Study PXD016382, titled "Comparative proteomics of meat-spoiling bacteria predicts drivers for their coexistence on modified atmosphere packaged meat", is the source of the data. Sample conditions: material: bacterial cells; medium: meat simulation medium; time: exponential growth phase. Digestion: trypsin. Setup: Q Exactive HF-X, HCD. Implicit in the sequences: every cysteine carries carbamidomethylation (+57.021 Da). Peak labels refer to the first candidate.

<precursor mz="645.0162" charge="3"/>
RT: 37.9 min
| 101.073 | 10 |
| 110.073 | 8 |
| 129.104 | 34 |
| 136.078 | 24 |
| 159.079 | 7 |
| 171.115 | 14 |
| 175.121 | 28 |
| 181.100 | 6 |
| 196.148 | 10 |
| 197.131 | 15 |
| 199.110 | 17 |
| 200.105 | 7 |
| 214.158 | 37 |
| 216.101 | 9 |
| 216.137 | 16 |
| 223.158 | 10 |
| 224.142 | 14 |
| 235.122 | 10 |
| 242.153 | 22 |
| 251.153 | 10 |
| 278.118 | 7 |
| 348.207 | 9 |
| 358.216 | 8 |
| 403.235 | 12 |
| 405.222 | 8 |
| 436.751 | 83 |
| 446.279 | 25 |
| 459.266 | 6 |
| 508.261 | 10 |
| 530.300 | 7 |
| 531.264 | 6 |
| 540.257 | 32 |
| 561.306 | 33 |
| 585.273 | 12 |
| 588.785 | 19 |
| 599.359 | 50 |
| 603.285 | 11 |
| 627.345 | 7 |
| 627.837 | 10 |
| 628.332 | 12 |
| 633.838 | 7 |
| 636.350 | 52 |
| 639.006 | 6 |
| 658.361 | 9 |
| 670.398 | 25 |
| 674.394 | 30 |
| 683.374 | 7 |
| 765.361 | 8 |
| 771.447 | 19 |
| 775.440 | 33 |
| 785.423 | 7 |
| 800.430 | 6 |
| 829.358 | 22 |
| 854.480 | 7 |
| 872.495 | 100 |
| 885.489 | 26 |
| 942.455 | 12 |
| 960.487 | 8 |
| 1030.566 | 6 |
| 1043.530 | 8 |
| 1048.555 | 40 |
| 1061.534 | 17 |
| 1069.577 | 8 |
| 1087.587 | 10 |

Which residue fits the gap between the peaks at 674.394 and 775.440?
Peak-to-peak difference 101.046; matches threonine (T), residue mass 101.048.

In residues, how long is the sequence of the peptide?
The peptide is 20 residues long.

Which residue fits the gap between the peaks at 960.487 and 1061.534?
The residue mass of threonine (T) is 101.048, which matches the gap of 101.047.

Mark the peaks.
175.12 → y1+
446.28 → y4+
561.31 → y5+
674.39 → y6+
775.44 → y7+
872.50 → y8+
436.75 → y8++
1030.57 → y10+
1087.59 → y11+
216.14 → b2+
358.22 → b4+
459.27 → b5+
530.30 → b6+
658.36 → b7+
960.49 → b11+
1061.53 → b12+
854.48 → y8-H2O+
1069.58 → y11-H2O+
199.11 → b2-NH3+
1043.53 → b12-H2O+
639.01 → precursor-H2O+++
159.08 → int. TG
200.11 → int. AQ
216.10 → int. QS
627.35 → int. PTLDSL
101.07 → Imm-Q

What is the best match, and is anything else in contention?
SKAATAQSTGGTPTLDSLAR - 0.99

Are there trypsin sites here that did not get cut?
1 found, after K2.

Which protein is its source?
ATP-dependent Clp protease ATP-binding subunit ClpC (CKN69_07435, A0A2R7ZQK6, Carnobacterium divergens), residues 158 to 177.